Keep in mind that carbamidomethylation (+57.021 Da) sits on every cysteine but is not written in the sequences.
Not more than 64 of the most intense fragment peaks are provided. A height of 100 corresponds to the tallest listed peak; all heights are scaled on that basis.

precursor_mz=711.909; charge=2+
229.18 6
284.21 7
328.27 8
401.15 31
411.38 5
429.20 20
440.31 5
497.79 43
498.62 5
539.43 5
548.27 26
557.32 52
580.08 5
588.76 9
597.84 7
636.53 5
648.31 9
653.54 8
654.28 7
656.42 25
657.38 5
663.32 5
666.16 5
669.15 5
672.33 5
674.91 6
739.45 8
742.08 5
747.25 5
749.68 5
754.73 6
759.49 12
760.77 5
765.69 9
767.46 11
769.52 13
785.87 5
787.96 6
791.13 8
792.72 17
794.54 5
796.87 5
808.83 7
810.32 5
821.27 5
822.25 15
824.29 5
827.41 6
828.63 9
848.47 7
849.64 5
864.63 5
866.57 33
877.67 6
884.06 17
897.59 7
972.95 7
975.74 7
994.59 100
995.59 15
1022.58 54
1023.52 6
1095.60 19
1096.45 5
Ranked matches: {"DIVTPQIVRPWV": 0.99}
Elemental formula: C67H107N17O17; Theoretical neutral mass: 1421.8031 Da; Explained intensity: 65%; Cleavages seen: 8 of 11; Protein: Putative glutathione S-transferase C460.02c (SPBC460.02c, B5BP46); Organism: Schizosaccharomyces pombe; Observed mass: 1421.803 Da; Order not shown by the fragments: D1-I2, P10-V12
Peak identities:
- y3, 401.15
- y4, 557.32
- y5, 656.42
- y6, 769.52
- y7, 897.59
- y8, 994.59
- y8 2+, 497.79
- y9, 1095.60
- y9 2+, 548.27
- y10 2+, 597.84
- b2, 229.18
- b3, 328.27
- b4, 429.20
- b6, 654.28
- b7, 767.46
- b8, 866.57
- b9, 1022.58
- b8-H2O, 848.47
- a7, 739.45
- y5 iso1, 657.38
- b8-H2O iso1, 849.64
- y8 iso1, 995.59
- b9 iso1, 1023.52
- y9 iso1, 1096.45

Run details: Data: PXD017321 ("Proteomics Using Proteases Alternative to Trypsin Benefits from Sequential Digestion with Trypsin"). Sample source (organism): Schizosaccharomyces pombe OY26. The study compares proteases alternative to trypsin (elastase, AspN, GluC, chymotrypsin, proteinase K), alone or in sequential digestion with trypsin, for protein identification and sequence coverage in fission yeast whole cell lysates. The runs deposited here are replicate digests of one lysate with AspN or GluC. Experimental condition: strain: oy26; material: whole cell lysate; extract: in-gel digest with AspN. The peptides come from proteins digested with Asp-N. Setup: LTQ Orbitrap Elite, CID. Fragment m/z values are accurate only to about 0.5.